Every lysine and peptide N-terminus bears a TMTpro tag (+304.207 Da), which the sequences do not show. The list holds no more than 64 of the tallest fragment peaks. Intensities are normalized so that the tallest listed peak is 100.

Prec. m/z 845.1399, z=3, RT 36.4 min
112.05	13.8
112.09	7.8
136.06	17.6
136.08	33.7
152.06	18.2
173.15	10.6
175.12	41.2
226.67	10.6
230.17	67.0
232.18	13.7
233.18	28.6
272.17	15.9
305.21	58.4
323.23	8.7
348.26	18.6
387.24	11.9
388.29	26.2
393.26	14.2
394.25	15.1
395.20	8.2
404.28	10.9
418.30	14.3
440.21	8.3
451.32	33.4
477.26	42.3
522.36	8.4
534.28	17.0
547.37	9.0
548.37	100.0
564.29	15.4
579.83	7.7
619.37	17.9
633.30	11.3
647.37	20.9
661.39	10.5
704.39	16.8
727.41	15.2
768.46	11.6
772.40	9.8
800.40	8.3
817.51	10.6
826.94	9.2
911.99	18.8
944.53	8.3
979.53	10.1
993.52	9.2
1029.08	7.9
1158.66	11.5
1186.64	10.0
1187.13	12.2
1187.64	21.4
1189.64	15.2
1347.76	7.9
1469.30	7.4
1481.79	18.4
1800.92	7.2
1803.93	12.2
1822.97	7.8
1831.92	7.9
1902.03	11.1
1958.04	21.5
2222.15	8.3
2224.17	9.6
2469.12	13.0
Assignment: GDGIGPTRQPPSQGLGYPK (very high)
Molecular formula: C100[13C]14H183N27[15N]4O33; Calculated mass: 2532.3946 Da; Mass error: +1.3 ppm; Intensity explained: 40%; Bonds covered: 10 of 18; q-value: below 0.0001; Protein: Protein PRRC2A (PRRC2A, P48634); Order not fixed by the main ion series: G1-D2, P6-Q9, P10-G14
What each peak is:
  451.32 y1 +K
  548.37 y2 +P
  768.46 y4 +GY
  1347.76 y10
  1029.08 y17^2+
  477.26 b2 +GD
  534.28 b3 +G
  647.37 b4 +I
  704.39 b5 +G
  1186.64 b9
  826.94 b14^2+
  1822.97 b16 +LG
  911.99 b16^2+
  993.52 b17^2+ +Y
  619.37 a4
  1158.66 a9
  112.09 imm. R-NH3
  136.08 imm. Y
  305.21 intact tag

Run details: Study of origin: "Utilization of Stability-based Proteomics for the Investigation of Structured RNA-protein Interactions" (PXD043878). Species sampled: Homo sapiens. Conditions of this sample: strain: LNCaP; material: nuclear lysate. Proteins were cut into peptides with trypsin. The spectra come from Orbitrap Exploris 480, and fragmentation was by HCD.